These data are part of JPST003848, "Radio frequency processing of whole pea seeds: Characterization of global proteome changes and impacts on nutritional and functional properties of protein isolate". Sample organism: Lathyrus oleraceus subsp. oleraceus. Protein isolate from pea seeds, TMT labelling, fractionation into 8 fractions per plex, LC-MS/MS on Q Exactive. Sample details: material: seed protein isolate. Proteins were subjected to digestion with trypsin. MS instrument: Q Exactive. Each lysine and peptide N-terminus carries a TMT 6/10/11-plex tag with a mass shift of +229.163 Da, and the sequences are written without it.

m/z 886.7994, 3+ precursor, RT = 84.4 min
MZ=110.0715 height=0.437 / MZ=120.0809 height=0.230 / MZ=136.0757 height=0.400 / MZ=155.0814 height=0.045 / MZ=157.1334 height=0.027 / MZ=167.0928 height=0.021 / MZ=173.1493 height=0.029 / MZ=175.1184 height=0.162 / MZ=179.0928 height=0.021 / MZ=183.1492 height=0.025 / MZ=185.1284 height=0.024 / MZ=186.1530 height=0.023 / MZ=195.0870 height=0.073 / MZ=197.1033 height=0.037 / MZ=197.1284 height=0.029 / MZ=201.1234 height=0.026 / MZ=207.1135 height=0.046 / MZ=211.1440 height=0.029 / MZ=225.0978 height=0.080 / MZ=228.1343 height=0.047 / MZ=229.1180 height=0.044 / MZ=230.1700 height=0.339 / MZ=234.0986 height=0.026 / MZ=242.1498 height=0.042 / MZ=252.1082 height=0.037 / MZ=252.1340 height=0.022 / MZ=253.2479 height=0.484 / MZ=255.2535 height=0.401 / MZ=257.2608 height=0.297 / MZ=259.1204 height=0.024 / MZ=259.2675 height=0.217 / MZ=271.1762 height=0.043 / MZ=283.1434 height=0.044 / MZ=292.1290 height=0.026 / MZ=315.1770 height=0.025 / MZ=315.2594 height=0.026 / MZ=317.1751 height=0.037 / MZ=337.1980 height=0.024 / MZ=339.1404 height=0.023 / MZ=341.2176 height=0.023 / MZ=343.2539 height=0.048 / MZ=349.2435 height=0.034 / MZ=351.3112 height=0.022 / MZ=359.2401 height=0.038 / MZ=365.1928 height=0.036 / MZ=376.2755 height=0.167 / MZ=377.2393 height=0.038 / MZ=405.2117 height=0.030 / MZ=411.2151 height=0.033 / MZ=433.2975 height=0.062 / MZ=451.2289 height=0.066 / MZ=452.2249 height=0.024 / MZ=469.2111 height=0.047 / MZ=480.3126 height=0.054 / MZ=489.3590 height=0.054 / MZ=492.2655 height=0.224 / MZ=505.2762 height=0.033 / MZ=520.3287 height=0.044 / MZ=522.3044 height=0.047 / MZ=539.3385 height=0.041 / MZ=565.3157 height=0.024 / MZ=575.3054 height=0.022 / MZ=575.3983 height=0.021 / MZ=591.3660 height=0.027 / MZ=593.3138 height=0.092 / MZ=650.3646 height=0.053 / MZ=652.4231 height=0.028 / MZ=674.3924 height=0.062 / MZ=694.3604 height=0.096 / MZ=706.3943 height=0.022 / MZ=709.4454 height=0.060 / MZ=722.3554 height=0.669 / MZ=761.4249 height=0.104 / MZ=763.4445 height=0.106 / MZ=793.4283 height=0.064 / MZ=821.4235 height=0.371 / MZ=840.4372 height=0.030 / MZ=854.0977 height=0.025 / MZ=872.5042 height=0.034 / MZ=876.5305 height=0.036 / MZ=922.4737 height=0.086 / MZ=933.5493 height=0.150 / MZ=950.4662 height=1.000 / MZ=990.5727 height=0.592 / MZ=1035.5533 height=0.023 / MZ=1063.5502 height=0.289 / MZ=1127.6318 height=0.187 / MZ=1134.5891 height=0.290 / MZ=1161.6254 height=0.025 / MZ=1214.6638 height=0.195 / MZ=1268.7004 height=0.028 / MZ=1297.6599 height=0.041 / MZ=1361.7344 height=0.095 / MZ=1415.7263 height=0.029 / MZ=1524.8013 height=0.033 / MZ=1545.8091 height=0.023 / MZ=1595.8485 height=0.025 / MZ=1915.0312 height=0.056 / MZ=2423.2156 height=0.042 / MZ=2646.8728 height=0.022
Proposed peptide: FDTEVELAYFSHGGILQYAIR
Match confidence: 99%
PTMs: only the fixed ones | Intensity explained: 70% | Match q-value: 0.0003
Fragment ions: Imm-H (110.07); Imm-F (120.08); Imm-Y (136.08); internal LA-CO (157.13); internal HG-CO (167.09); y1 (175.12); internal LA (185.13); internal HG (195.09); internal SH-CO (197.10); internal EV-CO (201.12); internal SH (225.10); internal GGI (228.13); internal EV (229.12); intact tag (230.17); internal LQ (242.15); internal HGG (252.11); y2-NH3 (271.18); internal QY (292.13); y5-NH3(2+) (317.18); internal SHGG (339.14); internal GGIL (341.22); a1 (349.24); y3 (359.24); internal HGGI (365.19); b1 (377.24); internal LQY (405.21); internal AYFS (469.21); b2 (492.27); y4-NH3 (505.28); y4 (522.30); a3 (565.32); b3-H2O (575.31); b3 (593.31); y5 (650.36); a4 (694.36); b4 (722.36); y6 (763.44); a5 (793.43); b5 (821.42); y7 (876.53); a6 (922.47); y8 (933.55); b6 (950.47); y9 (990.57); a7 (1035.55); b7 (1063.55); y10 (1127.63); b8 (1134.59); y11 (1214.66); b9 (1297.66); y12 (1361.73); y13 (1524.80)